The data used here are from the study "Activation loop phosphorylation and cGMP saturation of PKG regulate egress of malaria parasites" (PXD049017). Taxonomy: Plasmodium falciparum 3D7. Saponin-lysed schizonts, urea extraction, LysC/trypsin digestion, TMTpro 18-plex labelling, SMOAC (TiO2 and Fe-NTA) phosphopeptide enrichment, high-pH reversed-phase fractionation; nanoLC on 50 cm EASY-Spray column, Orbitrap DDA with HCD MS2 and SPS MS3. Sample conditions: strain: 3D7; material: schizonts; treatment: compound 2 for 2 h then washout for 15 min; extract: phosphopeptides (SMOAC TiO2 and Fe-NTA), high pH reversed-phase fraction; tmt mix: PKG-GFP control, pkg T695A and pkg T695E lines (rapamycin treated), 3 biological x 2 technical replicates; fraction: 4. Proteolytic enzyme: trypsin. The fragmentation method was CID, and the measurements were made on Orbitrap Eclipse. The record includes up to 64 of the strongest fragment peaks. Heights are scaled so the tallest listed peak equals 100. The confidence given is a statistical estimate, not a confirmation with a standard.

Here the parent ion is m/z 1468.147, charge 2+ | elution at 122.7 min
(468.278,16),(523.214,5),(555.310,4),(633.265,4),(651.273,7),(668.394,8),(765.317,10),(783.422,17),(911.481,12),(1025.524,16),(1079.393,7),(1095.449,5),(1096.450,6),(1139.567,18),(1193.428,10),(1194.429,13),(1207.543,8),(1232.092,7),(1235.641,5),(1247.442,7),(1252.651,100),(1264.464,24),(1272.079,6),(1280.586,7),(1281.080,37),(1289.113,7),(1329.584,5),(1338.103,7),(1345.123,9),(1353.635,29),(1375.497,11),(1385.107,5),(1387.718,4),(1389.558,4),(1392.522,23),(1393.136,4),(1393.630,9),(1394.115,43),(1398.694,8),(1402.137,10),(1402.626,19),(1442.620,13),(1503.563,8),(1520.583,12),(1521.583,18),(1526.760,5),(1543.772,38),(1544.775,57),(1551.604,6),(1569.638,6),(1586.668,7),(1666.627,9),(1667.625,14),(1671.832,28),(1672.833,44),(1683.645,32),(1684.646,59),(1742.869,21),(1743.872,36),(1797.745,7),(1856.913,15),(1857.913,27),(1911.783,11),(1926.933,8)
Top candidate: (+304.21)-YSLDQNNIYQQANS(+79.97)FNQFNEN
Confidence: 99%
Modifications: a TMTpro tag on the N-terminus and phosphorylation on S14
Theoretical neutral mass: 2934.2782 Da
Share of listed intensity explained: 73%
Backbone bonds with an ion: 16 of 20
Protein's organism: Plasmodium falciparum
Order taken from the database: S14-F15, F18-N21
Fragment assignments:
523.214 y4
651.273 y5
765.317 y6
1079.393 y8
1193.428 y9
1264.464 y10
1392.522 y11
1520.583 y12
1683.645 y13
468.278 b1
555.310 b2
668.394 b3
783.422 b4
911.481 b5
1025.524 b6
1139.567 b7
1252.651 b8
1543.772 b10
1671.832 b11
1742.869 b12
1856.913 b13
633.265 y5-H2O
1095.449 y9-H3PO4
1247.442 y10-NH3
1375.497 y11-NH3
1503.563 y12-NH3
1666.627 y13-NH3
1398.694 b9-NH3
1526.760 b10-NH3
1096.450 y9-H3PO4 iso1
1194.429 y9 iso1
1521.583 y12 iso1
1544.775 b10 iso1
1667.625 y13-NH3 iso1
1672.833 b11 iso1
1684.646 y13 iso1
1743.872 b12 iso1
1857.913 b13 iso1